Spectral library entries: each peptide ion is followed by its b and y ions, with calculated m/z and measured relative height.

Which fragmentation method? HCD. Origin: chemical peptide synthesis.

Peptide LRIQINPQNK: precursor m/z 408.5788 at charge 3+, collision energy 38
147.113 (9) (y1), 243.637 (11) (y4 2+),
256.171 (4) (b4 2+), 261.156 (37) (y2),
270.192 (49) (b2), 383.277 (26) (b3),
389.214 (8) (y3), 486.267 (46) (y4),
511.335 (100) (b4), 600.310 (4) (y5),
624.419 (10) (b5), 738.462 (5) (b6)

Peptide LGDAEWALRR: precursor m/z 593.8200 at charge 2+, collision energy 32
171.113 (4) (b2), 175.119 (28) (y1),
286.140 (13) (b3), 331.220 (1) (y2),
351.214 (20) (y5 2+), 357.177 (5) (b4),
415.735 (3) (y6 2+), 444.304 (2) (y3),
451.254 (100) (y7 2+), 486.219 (4) (b5),
508.767 (11) (y8 2+), 515.341 (5) (y4),
537.278 (10) (y9 2+), 672.299 (2) (b6),
701.421 (7) (y5), 743.336 (2) (b7),
830.463 (2) (y6), 1012.521 (12) (b9),
1073.549 (1) (y9)

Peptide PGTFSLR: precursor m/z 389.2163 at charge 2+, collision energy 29
155.081 (19) (b2), 175.119 (11) (y1),
256.129 (6) (b3), 288.203 (3) (y2),
375.235 (12) (y3), 522.303 (19) (y4),
623.351 (29) (y5), 680.373 (100) (y6)

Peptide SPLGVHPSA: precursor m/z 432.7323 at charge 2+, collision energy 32
177.087 (9) (y2), 185.092 (84) (b2),
274.140 (91) (y3), 298.176 (11) (b3),
340.690 (2) (y7 2+), 344.692 (14) (b7 2+),
355.198 (8) (b4), 388.208 (2) (b8 2+),
389.216 (77) (y8 2+), 411.199 (25) (y4),
454.266 (7) (b5), 510.267 (6) (y5),
567.289 (100) (y6), 591.325 (12) (b6),
680.373 (98) (y7), 777.425 (9) (y8)

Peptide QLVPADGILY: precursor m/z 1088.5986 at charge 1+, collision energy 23
242.150 (2) (b2), 341.218 (6) (b3),
509.308 (3) (b5), 624.335 (7) (b6),
681.357 (3) (b7), 748.388 (100) (y7),
794.441 (26) (b8), 847.456 (8) (y8),
907.525 (19) (b9)

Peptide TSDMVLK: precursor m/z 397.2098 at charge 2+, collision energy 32
147.113 (67) (y1), 189.087 (23) (b2),
260.197 (100) (y2), 304.114 (17) (b3),
359.265 (29) (y3), 435.154 (3) (b4),
490.306 (37) (y4), 605.333 (49) (y5),
692.365 (67) (y6)

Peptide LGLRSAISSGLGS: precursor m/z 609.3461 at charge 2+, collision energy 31
106.050 (13) (y1), 163.071 (23) (y2),
171.113 (22) (b2), 276.155 (5) (y3),
333.177 (4) (y4), 399.745 (3) (b8 2+),
420.209 (4) (y5), 440.298 (2) (b4),
443.261 (2) (b9 2+), 471.772 (16) (b10 2+),
507.241 (11) (y6), 527.330 (2) (b5),
528.314 (4) (b11 2+), 556.825 (4) (b12 2+),
598.367 (10) (b6), 711.451 (35) (b7),
798.483 (15) (b8), 885.515 (15) (b9),
942.537 (100) (b10), 1055.621 (26) (b11),
1112.642 (4) (b12)

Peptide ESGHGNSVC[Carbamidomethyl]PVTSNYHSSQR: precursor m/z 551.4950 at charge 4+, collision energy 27
335.133 (2) (b7 2+), 384.667 (3) (b8 2+),
390.210 (3) (y3), 425.874 (20) (y11 3+),
446.207 (2) (y7 2+), 464.683 (3) (b9 2+),
477.242 (8) (y4), 479.218 (16) (y12 3+),
489.723 (4) (y8 2+), 540.247 (27) (y9 2+),
541.251 (4) (y14 3+), 582.227 (3) (b6),
589.781 (10) (y10 2+), 614.300 (7) (y5),
638.307 (100) (y11 2+), 669.259 (15) (b7),
718.323 (32) (y12 2+), 768.327 (18) (b8),
777.364 (4) (y6), 891.407 (3) (y7),
928.358 (5) (b9), 978.439 (6) (y8),
1079.486 (12) (y9), 1178.555 (2) (y10)

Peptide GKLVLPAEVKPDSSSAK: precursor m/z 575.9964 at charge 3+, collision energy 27
147.113 (6) (y1), 186.124 (47) (b2),
218.150 (2) (y2), 299.208 (16) (b3),
346.167 (2) (y7 2+), 398.276 (11) (b4),
410.214 (4) (y8 2+), 459.748 (6) (y9 2+),
479.246 (5) (y5), 511.360 (11) (b5),
524.269 (2) (y10 2+), 559.788 (1) (y11 2+),
608.314 (100) (y12 2+), 624.372 (1) (b12 2+),
664.856 (60) (y13 2+), 679.450 (1) (b7),
691.326 (33) (y7), 714.391 (54) (y14 2+),
770.933 (80) (y15 2+), 808.493 (6) (b8),
819.421 (7) (y8), 907.561 (6) (b9),
918.489 (4) (y9), 1047.532 (2) (y10),
1118.569 (2) (y11), 1215.622 (11) (y12)

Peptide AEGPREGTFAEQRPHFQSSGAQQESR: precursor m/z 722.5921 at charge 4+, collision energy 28
175.119 (11) (y1), 201.087 (8) (b2),
262.151 (22) (y2), 324.159 (8) (y5 2+),
391.194 (17) (y3), 508.743 (6) (b10 2+),
511.262 (3) (b5), 519.252 (31) (y4),
555.269 (14) (b15 3+), 581.615 (11) (y15 3+),
604.292 (19) (b16 3+), 637.294 (8) (b12 2+),
646.978 (64) (b17 3+), 647.311 (81) (y5),
648.309 (19) (y17 3+), 675.989 (14) (b18 3+),
697.326 (6) (b7), 705.000 (6) (b19 3+),
715.345 (28) (b13 2+), 718.348 (100) (y6),
724.007 (17) (b20 3+), 729.840 (3) (y13 2+),
747.686 (11) (b21 3+), 775.369 (42) (y7),
790.372 (11) (b22 3+), 798.374 (17) (b8),
807.890 (6) (y14 2+), 832.400 (94) (b15 2+),
833.058 (6) (b23 3+), 862.401 (39) (y8),
871.919 (11) (y15 2+), 896.427 (25) (y24 3+),
905.935 (36) (b16 2+), 936.441 (14) (y16 2+),
939.441 (3) (y25 3+), 945.442 (14) (b9),
949.433 (75) (y9), 969.964 (11) (b17 2+),
971.959 (22) (y17 2+), 1016.480 (8) (b10),
1045.494 (6) (y18 2+), 1077.492 (19) (y10),
1085.507 (8) (b20 2+), 1121.025 (11) (b21 2+),
1145.522 (8) (b11)

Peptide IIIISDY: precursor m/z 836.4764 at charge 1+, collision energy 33
182.081 (10) (y1), 227.175 (100) (b2),
297.108 (10) (y2), 340.259 (50) (b3),
384.140 (7) (y3), 453.344 (3) (b4),
497.224 (3) (y4), 540.376 (1) (b5)

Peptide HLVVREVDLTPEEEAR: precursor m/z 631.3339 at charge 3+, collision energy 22
175.119 (3) (y1), 246.156 (14) (y2),
251.150 (32) (b2), 350.219 (6) (b3),
365.672 (30) (y6 2+), 375.199 (2) (y3),
416.196 (7) (y7 2+), 417.253 (3) (b7 2+),
474.767 (23) (b8 2+), 504.241 (2) (y4),
531.309 (15) (b9 2+), 581.833 (68) (b10 2+),
694.880 (3) (b12 2+), 730.337 (47) (y6),
759.402 (3) (b13 2+), 771.892 (11) (y13 2+),
821.426 (100) (y14 2+), 823.923 (17) (b14 2+),
831.384 (7) (y7), 877.968 (34) (y15 2+),
944.468 (11) (y8), 1059.495 (3) (y9),
1061.610 (6) (b9), 1162.658 (8) (b10)